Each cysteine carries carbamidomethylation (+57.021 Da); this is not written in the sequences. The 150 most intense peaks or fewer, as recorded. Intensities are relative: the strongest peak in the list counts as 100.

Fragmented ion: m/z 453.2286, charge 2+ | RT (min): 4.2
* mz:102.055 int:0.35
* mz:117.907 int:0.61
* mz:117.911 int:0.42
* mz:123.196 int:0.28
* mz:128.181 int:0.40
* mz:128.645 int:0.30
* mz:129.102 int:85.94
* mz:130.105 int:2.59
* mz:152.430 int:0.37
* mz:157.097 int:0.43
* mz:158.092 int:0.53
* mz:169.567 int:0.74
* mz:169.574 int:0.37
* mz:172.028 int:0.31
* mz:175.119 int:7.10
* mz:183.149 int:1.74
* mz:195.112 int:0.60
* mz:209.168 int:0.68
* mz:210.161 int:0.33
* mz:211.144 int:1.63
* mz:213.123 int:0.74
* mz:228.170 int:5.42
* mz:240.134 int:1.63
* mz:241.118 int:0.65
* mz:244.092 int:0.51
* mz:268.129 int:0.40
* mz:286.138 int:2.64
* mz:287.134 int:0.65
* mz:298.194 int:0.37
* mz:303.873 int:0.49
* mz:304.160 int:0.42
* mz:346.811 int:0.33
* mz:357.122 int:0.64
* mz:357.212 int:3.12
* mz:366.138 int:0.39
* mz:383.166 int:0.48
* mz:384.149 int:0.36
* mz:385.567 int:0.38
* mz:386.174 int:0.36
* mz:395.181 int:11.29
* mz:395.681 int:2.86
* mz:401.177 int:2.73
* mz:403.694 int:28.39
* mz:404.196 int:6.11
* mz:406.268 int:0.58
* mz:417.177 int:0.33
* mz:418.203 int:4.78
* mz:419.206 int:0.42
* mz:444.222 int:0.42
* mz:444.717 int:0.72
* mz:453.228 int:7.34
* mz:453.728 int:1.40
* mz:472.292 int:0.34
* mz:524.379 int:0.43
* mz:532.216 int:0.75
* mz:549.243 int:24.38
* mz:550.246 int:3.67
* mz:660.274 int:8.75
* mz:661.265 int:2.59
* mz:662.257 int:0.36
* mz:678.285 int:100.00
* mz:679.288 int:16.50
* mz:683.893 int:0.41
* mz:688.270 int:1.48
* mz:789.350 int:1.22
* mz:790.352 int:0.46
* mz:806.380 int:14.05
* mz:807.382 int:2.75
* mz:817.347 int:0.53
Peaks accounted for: 175.119 is y1 +R | 304.160 is y2 +E | 418.203 is y3 +N | 549.243 is y4 +M | 678.285 is y5 +E | 806.380 is y6 +K | 403.694 is y6(2+) | 228.170 is b2 +VK | 357.212 is b3 +E | 158.092 is y1-NH3 | 287.134 is y2-NH3 | 401.177 is y3-NH3 | 532.216 is y4-NH3 | 660.274 is y5-H2O | 661.265 is y5-NH3 | 789.350 is y6-NH3 | 395.181 is y6-NH3(2+) | 210.161 is b2-H2O | 211.144 is b2-NH3 | 444.222 is precursor-H2O(2+) | 444.717 is precursor-NH3(2+) | 453.228 is precursor(2+) | 244.092 is int(NE) | 102.055 is immonium E | 395.681 is y6-NH3(2+) isotope | 404.196 is y6(2+) isotope | 419.206 is y3 isotope | 453.728 is precursor(2+) isotope | 550.246 is y4 isotope | 679.288 is y5 isotope | 790.352 is y6-NH3 isotope | 807.382 is y6 isotope
Best candidate: VKEMNER [very strong]
Formula: C36H64N12O13S | Calculated mass: 904.4437 Da | Backbone bonds with an ion: 6 of 6 | Measured neutral mass: 904.443 Da

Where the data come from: The sample is from Homo sapiens. Recorded for this sample: material: right atrium biopsy; clinical group: mitral valve regurgitation; fraction: 3. Enzyme: trypsin. The instrument was Q Exactive, and the fragmentation method was HCD.